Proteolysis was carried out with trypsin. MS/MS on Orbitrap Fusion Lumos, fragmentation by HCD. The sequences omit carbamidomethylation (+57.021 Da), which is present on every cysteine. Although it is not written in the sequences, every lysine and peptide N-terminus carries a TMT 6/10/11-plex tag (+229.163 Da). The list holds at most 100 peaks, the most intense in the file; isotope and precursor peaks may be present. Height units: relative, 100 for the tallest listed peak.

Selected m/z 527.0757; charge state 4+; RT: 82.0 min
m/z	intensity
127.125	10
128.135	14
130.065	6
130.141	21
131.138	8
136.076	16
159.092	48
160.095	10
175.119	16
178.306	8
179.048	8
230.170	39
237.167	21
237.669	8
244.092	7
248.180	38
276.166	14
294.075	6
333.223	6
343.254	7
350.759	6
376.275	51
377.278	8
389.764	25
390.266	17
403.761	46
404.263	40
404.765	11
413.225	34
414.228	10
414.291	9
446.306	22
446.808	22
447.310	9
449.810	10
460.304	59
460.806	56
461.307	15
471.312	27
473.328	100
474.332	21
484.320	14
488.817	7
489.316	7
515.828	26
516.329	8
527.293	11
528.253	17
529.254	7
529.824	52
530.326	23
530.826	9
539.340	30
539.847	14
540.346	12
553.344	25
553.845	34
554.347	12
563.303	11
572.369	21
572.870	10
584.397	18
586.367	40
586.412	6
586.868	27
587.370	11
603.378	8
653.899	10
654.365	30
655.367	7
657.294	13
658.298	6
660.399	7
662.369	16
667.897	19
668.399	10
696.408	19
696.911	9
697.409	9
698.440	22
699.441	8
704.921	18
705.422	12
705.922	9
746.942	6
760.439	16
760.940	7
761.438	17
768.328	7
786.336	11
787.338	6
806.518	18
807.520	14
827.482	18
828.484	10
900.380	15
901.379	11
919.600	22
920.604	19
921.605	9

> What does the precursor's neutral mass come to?
The m/z less the proton mass (1.00728), all multiplied by 4, is 2104.274 Da.

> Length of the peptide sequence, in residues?
It contains 12 residues.

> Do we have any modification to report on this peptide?
No, nothing to report.

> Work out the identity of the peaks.
y_1+ +K = 376.275, y_2+ +P = 473.328, y_2++ = 237.167, y_3+ +L = 586.412, b_1+ +L = 343.254, b_2++ +K = 350.759, b_4++ +PT = 449.810, b_5++ +C = 529.824, b_6++ +L = 586.367, b_7++ +Y = 667.897, b_8++ +G = 696.408, b_9++ +Q = 760.439, Imm-Y = 136.076, tag ion = 230.170, reporter ion = 127.125, reporter ion = 128.135, reporter ion = 130.141, reporter ion = 131.138, y_2++ M+1 = 237.669, y_1+ M+1 = 377.278, y_2+ M+1 = 474.332, b_5++ M+1 = 530.326, b_5++ M+2 = 530.826, b_6++ M+1 = 586.868, b_6++ M+2 = 587.370, b_7++ M+1 = 668.399, b_8++ M+1 = 696.911, b_8++ M+2 = 697.409, b_9++ M+1 = 760.940

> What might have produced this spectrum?
LKPTCLYGQLPK (secure)

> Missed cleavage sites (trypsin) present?
Missed cleavages: none.

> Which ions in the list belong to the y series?
y1, y2 and y3.